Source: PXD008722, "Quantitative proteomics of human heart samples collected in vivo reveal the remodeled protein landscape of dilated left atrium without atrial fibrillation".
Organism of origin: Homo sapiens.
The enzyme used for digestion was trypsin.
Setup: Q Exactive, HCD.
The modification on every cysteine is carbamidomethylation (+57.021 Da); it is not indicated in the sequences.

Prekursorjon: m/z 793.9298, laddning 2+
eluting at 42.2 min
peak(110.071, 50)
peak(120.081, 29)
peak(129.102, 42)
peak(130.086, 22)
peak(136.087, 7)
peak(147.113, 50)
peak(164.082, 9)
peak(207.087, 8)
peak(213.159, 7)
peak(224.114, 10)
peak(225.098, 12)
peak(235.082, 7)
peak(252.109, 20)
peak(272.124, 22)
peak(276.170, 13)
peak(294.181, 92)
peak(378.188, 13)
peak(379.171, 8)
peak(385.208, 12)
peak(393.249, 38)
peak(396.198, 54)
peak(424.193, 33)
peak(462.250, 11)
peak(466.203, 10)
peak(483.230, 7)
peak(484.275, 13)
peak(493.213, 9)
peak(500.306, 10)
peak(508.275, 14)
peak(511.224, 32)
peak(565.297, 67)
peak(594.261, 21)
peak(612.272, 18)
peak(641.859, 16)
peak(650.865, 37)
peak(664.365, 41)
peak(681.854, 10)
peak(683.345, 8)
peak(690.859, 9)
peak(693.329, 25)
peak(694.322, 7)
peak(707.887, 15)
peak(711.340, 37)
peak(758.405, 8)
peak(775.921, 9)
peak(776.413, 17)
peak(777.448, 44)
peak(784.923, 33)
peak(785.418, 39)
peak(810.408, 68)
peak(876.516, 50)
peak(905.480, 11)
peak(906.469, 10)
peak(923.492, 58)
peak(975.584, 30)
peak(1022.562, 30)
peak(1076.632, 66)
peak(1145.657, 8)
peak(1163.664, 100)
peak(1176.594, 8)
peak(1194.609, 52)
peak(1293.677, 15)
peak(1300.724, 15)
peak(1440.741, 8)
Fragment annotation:
y(1)	147.113
y(2)	294.181
y(3)	393.249
y(4)	508.275
y(5)	565.297
y(6)	664.365
y(7)	777.448
y(8)	876.516
y(9)	975.584
y(10)	1076.632
y(11)	1163.664
y(12)	1300.724
y(12)++	650.865
y(13)++	707.887
y(14)++	758.405
b(4)	424.193
b(5)	511.224
b(6)	612.272
b(7)	711.340
b(8)	810.408
b(9)	923.492
b(9)++	462.250
b(10)	1022.562
b(12)	1194.609
b(13)	1293.677
b(14)	1440.741
y(1)-H2O	129.102
y(1)-NH3	130.086
y(2)-H2O	276.170
y(11)-H2O	1145.657
y(12)-H2O++	641.859
b(5)-H2O	493.213
b(6)-H2O	594.261
b(7)-H2O	693.329
b(9)-H2O	905.480
b(9)-NH3	906.469
b(12)-H2O	1176.594
a(4)	396.198
a(5)	483.230
a(7)	683.345
parent-H2O++	784.923
parent-NH3++	785.418
internal HS-H2O	207.087
internal VL	213.159
internal NH-CO	224.114
internal HS	225.098
internal NH	252.109
internal VGD	272.124
internal LVGD	385.208
imm. H	110.071
imm. F	120.081
Best match: ATNHSTVVLVGDVFK - 0.99
Modifications: none; Calculated mass: 1585.8464 Da; Intensity explained: 92%; Cleavages seen: 14 of 14; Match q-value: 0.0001; Source protein: Myomesin-1 (MYOM1, P52179); Protein positions: 1325-1339; Taxon: Homo sapiens; Observed mass: 1585.845 Da; Stretches of unproven order: none